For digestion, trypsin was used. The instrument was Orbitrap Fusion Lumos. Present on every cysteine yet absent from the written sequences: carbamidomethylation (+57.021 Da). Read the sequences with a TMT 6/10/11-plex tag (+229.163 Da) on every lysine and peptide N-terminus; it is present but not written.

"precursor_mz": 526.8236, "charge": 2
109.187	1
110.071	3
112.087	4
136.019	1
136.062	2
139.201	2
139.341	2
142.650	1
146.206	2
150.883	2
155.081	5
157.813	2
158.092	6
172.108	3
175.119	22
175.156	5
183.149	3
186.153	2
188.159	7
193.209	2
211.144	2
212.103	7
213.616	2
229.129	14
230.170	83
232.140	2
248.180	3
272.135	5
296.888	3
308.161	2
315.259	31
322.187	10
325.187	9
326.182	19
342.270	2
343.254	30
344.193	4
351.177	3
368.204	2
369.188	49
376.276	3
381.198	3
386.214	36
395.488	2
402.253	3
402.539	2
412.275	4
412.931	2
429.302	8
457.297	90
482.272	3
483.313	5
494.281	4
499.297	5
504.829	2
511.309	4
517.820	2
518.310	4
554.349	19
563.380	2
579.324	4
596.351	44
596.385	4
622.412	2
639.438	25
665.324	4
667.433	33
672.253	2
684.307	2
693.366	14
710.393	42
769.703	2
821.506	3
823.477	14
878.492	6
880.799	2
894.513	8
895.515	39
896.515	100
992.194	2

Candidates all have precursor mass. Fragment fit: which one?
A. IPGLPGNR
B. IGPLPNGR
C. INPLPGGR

C. Series b and y, matched ions: 3 for A, 5 for B and 11 for C.

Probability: 99%
Assignments: [(457.30, "b2"), (230.17, "whole tag"), (369.19, "y4-NH3"), (596.35, "y6"), (710.39, "y7"), (386.21, "y4"), (667.43, "b4"), (315.26, "a1"), (343.25, "b1"), (639.44, "a4"), (175.12, "y1"), (554.35, "b3"), (693.37, "y7-NH3"), (325.19, "internal NPL"), (429.30, "a2"), (212.10, "internal NP"), (158.09, "y1-NH3"), (155.08, "internal PG"), (272.14, "y3-NH3"), (499.30, "y5"), (518.31, "p-NH3++"), (579.32, "y6-NH3"), (112.09, "immonium R-NH3"), (183.15, "internal PL-CO"), (482.27, "y5-NH3"), (821.51, "b6"), (211.14, "internal PL"), (232.14, "y2"), (368.20, "y4-H2O"), (517.82, "p-H2O++")]